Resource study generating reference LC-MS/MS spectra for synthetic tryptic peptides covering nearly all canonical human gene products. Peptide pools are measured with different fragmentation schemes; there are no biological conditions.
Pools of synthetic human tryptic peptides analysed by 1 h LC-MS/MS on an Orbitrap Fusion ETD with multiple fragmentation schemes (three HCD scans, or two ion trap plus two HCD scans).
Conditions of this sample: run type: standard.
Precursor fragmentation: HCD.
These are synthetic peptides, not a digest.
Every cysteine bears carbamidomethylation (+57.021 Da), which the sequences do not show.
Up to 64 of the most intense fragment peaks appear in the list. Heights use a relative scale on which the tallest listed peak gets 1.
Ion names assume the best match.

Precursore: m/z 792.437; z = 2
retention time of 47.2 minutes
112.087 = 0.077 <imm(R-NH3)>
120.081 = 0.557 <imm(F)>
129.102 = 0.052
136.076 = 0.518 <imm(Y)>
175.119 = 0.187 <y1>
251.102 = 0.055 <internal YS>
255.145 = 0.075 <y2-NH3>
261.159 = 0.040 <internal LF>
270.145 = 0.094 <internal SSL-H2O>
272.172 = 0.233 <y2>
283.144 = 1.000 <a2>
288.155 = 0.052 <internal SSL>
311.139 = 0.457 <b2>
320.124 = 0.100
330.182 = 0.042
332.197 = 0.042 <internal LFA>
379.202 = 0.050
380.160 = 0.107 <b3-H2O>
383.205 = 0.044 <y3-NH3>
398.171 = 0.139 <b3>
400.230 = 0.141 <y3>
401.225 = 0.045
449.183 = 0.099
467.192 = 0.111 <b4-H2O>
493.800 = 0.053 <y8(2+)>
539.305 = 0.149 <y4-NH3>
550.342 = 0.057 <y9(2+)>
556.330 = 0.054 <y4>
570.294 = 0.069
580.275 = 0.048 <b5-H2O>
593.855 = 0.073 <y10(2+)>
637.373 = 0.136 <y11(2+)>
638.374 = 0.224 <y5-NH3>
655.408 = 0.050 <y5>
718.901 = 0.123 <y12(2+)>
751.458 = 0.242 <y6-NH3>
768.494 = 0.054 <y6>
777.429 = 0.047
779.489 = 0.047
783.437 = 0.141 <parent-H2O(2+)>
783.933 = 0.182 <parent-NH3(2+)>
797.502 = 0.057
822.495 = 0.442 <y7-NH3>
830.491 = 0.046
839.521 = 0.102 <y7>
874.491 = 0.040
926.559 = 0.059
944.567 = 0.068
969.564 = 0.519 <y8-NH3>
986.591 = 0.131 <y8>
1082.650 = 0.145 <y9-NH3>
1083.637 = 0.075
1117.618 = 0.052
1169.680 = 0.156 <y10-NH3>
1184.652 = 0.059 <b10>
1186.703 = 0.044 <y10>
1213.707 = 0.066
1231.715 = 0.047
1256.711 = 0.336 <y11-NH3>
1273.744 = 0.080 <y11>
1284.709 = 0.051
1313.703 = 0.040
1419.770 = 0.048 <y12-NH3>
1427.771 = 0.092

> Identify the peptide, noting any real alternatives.
FYSSLFALVRQPR
Probability correct: 99%